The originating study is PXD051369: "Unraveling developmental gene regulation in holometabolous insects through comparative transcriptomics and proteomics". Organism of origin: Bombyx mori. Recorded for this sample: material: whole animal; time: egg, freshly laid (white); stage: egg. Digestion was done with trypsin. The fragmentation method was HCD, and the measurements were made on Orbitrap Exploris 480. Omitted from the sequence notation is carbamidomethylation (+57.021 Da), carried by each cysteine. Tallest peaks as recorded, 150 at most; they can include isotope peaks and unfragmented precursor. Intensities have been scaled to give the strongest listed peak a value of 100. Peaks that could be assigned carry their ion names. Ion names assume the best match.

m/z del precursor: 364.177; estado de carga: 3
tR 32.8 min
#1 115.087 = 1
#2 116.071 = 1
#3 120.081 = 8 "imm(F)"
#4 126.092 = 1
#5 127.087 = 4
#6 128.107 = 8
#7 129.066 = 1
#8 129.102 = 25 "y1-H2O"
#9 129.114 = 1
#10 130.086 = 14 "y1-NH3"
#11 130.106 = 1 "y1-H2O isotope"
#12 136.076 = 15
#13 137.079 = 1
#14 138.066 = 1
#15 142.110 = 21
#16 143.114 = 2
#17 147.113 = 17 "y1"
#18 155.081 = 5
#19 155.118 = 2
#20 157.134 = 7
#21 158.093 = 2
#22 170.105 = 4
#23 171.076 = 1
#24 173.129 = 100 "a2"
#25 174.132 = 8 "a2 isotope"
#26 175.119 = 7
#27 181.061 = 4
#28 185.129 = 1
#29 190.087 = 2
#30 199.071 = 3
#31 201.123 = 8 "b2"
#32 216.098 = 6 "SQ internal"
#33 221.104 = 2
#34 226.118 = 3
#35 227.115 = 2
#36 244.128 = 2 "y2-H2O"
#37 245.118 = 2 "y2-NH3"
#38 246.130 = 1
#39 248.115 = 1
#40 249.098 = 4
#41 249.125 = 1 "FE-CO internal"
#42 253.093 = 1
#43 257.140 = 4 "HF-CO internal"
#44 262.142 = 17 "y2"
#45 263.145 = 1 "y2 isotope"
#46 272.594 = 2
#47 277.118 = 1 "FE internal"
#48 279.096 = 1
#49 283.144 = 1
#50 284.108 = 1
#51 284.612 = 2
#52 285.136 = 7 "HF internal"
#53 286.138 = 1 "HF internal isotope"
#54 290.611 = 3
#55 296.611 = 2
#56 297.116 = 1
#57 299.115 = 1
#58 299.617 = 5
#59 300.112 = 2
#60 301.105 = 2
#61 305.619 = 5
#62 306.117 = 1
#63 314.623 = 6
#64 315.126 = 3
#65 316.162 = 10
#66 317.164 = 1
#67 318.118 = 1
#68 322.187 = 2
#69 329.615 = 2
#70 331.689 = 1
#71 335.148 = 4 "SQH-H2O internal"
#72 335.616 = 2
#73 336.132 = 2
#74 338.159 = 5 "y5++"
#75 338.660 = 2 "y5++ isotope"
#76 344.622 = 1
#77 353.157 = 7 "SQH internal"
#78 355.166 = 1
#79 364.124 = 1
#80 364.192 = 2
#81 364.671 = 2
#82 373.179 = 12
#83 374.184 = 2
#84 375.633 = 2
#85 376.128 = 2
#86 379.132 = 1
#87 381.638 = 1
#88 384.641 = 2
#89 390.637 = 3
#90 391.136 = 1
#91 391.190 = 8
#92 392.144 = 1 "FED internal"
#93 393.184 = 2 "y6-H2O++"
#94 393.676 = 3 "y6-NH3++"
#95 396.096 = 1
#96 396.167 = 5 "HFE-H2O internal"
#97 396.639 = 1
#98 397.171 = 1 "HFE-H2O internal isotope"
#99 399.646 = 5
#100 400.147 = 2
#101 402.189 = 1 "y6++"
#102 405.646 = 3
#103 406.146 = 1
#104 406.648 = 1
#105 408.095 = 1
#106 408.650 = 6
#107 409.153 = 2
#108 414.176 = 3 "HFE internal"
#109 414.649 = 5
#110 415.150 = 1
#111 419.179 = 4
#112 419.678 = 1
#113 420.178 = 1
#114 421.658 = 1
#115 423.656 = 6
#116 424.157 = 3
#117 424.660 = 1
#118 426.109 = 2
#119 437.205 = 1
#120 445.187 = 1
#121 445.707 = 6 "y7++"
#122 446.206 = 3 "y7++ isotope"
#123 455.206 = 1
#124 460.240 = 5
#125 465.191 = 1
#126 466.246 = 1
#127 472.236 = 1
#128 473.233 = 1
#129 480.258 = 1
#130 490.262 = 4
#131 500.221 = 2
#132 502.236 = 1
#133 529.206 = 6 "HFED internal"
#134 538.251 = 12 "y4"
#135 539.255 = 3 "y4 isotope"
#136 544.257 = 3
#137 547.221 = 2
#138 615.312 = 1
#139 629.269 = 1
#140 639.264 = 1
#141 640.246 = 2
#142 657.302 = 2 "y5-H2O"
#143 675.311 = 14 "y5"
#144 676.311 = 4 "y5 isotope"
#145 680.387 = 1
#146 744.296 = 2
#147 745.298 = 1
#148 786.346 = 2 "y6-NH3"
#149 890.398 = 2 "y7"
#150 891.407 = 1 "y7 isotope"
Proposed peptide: SLSQHFEDK
Certainty: very high, 99%
Monoisotopic mass: 1089.5091 Da | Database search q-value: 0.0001 | From protein: Exportin-2 (A0A8R2ANK0) | Protein positions: 393-401 | Observed mass: 1089.509 Da | Order not shown by the fragments: S1-L2, F6-E7